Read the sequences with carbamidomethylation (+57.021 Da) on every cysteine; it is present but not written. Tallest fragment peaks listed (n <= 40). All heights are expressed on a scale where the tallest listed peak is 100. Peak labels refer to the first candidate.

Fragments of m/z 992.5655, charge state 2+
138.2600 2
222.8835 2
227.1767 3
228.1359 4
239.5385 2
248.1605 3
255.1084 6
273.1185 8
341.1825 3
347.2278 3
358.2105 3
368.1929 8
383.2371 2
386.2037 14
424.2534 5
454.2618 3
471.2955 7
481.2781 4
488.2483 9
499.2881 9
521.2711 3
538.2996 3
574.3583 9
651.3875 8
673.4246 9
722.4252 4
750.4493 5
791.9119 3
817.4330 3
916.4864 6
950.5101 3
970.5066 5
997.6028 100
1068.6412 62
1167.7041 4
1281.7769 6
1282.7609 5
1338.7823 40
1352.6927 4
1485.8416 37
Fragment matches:
mz,ion
227.1767,LL internal
228.1359,NL internal
248.1605,y2
255.1084,b4-18
273.1185,b4
347.2278,y3
358.2105,a5
368.1929,b5-18
386.2037,b5
424.2534,PGGIV internal
471.2955,a6
481.2781,b6-18
499.2881,b6
538.2996,PGGIVN internal
574.3583,y5
673.4246,y6
817.4330,b9
916.4864,b10
970.5066,b11-17
997.6028,y10
1068.6412,y11
1167.7041,y12
1338.7823,y14
1485.8416,y15
Peptide call: GGSALLFGNVAPGGIVNLVTK
Chance of being right: 0.99
Mass error: +0.6 ppm; Cleavages seen: 11 of 20; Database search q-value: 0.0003; Source protein: Iron complex outermembrane recepter protein (SAMN05444388_10520, A0A1M5NI94); Residues whose order the peaks leave open: G1-A4, G8-N9, P12-I15, N17-L18, T20-K21

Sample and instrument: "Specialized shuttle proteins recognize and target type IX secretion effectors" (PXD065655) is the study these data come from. Species of origin: Flavobacterium johnsoniae. Recorded for this sample: strain: CJ1827 (streptomycin-resistant derivative of ATCC 17061); material: cell lysate; medium: Casitone Yeast Extract (CYE); extract: anti-GFP co-immunoprecipitation after DSSO cross-linking. The enzyme used for digestion was trypsin. Spectra were acquired on Q Exactive Plus. The software merged each recognised isotope cluster into one peak at charge 1.